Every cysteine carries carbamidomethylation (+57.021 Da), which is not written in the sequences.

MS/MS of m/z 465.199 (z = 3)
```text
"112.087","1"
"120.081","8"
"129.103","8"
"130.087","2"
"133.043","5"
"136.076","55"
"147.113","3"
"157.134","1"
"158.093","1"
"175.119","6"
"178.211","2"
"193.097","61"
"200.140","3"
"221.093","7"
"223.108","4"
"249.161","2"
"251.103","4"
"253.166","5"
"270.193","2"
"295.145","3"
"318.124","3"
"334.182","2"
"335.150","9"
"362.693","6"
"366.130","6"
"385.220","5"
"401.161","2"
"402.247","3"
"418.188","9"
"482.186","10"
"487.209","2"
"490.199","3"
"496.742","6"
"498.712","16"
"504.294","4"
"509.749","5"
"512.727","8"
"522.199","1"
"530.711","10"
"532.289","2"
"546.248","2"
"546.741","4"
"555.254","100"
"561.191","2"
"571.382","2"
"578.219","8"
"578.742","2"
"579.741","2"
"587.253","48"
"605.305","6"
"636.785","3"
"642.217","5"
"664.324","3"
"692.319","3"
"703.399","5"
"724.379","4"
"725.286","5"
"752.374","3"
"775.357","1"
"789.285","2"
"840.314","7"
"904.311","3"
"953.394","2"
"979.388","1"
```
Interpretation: GYLRDFCM[Oxidation]CR, high
Modified residues: oxidation on M8
Explained intensity: 78%
Stretches of unproven order: G1-Y2
Annotation:
* 112.087 = Imm-R-NH3
* 120.081 = Imm-F
* 133.043 = Imm-C(cam)
* 136.076 = Imm-Y
* 158.093 = y(1)-NH3
* 175.119 = y(1)
* 193.097 = a(2)
* 221.093 = b(2)
* 270.193 = int. LR
* 318.124 = y(2)-NH3
* 335.150 = y(2)
* 385.220 = int. LRD
* 418.188 = y(3)-CH4SO
* 482.186 = y(3)
* 498.712 = y(7)-CH4SO²⁺
* 522.199 = y(7)-NH3²⁺
* 530.711 = y(7)²⁺
* 532.289 = int. LRDF
* 555.254 = y(8)-CH4SO²⁺
* 578.219 = y(4)-CH4SO
* 578.742 = y(8)-NH3²⁺
* 587.253 = y(8)²⁺
* 605.305 = b(5)
* 642.217 = y(4)
* 724.379 = a(6)
* 725.286 = y(5)-CH4SO
* 752.374 = b(6)
* 789.285 = y(5)
* 840.314 = y(6)-CH4SO
* 904.311 = y(6)

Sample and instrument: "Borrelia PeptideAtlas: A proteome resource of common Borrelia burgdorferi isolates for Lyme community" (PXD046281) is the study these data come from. Derived from Borreliella burgdorferi. Sample conditions: run type: fraction series; strain: B31-5A4; extract: total proteome, high pH reversed-phase fractionation; fraction: fraction 11.